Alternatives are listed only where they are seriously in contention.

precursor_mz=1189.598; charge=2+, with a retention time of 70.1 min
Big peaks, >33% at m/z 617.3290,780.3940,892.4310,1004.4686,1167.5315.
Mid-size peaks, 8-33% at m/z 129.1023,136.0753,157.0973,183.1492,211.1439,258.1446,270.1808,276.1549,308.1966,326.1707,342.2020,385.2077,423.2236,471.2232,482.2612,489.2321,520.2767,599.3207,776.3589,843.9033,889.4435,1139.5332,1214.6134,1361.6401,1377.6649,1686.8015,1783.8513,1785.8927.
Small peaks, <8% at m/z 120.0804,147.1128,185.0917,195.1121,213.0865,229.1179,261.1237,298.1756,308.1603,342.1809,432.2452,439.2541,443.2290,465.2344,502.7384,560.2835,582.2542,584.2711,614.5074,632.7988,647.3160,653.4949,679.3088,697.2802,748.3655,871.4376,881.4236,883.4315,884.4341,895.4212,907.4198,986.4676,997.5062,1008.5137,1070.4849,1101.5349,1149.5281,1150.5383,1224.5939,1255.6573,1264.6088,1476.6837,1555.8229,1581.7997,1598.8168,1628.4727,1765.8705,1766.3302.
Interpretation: [Carbamyl]-IIDPLPPIDHSEIDYPPFEK (99%)
Modifications: carbamylation on the N-terminus
Elemental formula: C111H164N24O34
Theoretical neutral mass: 2377.1842 Da
Bond coverage: 15 of 19
Species: Homo sapiens
Annotation:
y1 147.1128
y2 276.1549
y3 423.2236
y4 520.2767
y5 617.3290
y6 780.3940
y7 895.4212
y8 1008.5137
y11 1361.6401
y14 1686.8015
y14^2 843.9033
y15 1783.8513
y15^2 892.4310
y17^2 997.5062
b1 157.0973
b2 270.1808
b3 385.2077
b4 482.2612
b14 1598.8168
y2-18 258.1446
y5-18 599.3207
y15-18^2 883.4315
a1 129.1023
int PL-28 183.1492
int DP-28 185.0917
int PP 195.1121
int PL 211.1439
int DP 213.0865
int ID 229.1179
int YP 261.1237
int PLP 308.1966
int IDP 326.1707
int PPF 342.1809
int IDPL 439.2541
int PPFE 471.2232
int IDYP 489.2321
int PPIDH 560.2835
int PPIDHS 647.3160
int PIDHSE 679.3088
immonium F 120.0804
immonium Y 136.0753

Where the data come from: The sample was obtained from Homo sapiens. Protease used: trypsin. Fragmentation type: HCD.